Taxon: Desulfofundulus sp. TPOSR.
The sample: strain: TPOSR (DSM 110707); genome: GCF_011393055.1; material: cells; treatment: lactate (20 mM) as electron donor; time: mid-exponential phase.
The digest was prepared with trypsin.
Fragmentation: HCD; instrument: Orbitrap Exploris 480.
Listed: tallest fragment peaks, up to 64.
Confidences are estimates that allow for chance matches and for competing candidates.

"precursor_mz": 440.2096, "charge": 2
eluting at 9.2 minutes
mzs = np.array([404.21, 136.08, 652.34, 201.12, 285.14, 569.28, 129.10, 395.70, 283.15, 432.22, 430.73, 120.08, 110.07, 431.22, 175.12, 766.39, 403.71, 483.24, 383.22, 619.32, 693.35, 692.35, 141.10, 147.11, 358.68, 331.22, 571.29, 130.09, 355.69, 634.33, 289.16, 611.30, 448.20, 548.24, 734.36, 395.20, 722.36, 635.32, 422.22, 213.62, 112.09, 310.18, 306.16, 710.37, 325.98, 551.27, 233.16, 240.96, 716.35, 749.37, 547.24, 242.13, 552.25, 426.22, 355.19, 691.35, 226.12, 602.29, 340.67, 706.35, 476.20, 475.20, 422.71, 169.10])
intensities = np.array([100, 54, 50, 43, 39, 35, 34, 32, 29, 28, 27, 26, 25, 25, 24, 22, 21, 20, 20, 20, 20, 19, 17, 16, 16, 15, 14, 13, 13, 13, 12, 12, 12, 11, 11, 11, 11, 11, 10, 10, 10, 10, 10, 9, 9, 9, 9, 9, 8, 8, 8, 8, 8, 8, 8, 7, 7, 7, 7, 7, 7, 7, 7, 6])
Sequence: YFHGNNK, strong, 95%
Mods: none
Molecular formula: C40H54N12O11
Monoisotopic mass: 878.4035 Da
Intensity explained: 30%
Backbone bonds with an ion: 4 of 6
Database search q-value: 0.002
Termini: one end was not made by the enzyme
Labelled peaks:
* 110.07 = imm. H
* 120.08 = imm. F
* 129.10 = y1-H2O
* 130.09 = y1-NH3
* 136.08 = imm. Y
* 147.11 = y1
* 283.15 = a2
* 285.14 = y5++
* 358.68 = y6++
* 432.22 = y4
* 448.20 = b3
* 552.25 = y5-NH3
* 569.28 = y5
* 716.35 = y6